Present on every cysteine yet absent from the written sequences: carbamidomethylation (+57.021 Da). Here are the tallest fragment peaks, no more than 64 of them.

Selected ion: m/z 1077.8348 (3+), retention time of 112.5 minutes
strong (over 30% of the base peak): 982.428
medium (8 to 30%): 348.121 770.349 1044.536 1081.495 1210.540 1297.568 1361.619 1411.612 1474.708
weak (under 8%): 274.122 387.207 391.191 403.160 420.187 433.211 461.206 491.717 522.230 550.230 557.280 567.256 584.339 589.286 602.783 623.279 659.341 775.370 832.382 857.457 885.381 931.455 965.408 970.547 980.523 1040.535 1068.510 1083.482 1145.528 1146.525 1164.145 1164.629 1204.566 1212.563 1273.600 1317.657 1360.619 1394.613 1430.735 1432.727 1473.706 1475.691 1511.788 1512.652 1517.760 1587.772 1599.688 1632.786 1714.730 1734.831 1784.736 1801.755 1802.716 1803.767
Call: M[Oxidation]AEIGKEGVLCLLSDSTNSEVPDFTMSER
Conf.: 0.99
Monoisotopic mass: 3230.4781 Da
Error: +1.4 ppm
Explained intensity: 69%
Protein's organism: Bacillus atrophaeus
Residues the ladder does not order: M1-E3, G5-E7, S27-R29
Ions assigned: 391.191 [y3], 522.230 [y4], 623.279 [y5], 770.349 [y6], 885.381 [y7], 982.428 [y8], 491.717 [y8(2+)], 1081.495 [y9], 1210.540 [y10], 1297.568 [y11], 1411.612 [y12], 1512.652 [y13], 1599.688 [y14], 1714.730 [y15], 1801.755 [y16], 348.121 [b3], 461.206 [b4], 775.370 [b7], 832.382 [b8], 931.455 [b9], 1044.536 [b10], 1204.566 [b11], 602.783 [b11(2+)], 1317.657 [b12], 1430.735 [b13], 1517.760 [b14], 1632.786 [b15], 965.408 [y8-NH3], 1784.736 [y16-NH3], 433.211 [a4], 274.122 [int(LC)], 387.207 [int(LCL)]
Looks chimeric with: QYQFILSQYNLTAECFK/2 at m/z 1077.02, with 420.187 [b3], 567.256 [b4], 1145.528 [y9], 1360.619 [y11], 1473.706 [y12]

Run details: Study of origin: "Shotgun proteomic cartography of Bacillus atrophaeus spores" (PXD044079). Organism: Bacillus atrophaeus ATCC 9372. The protein sample was treated with trypsin for digestion. Run on Q Exactive HF.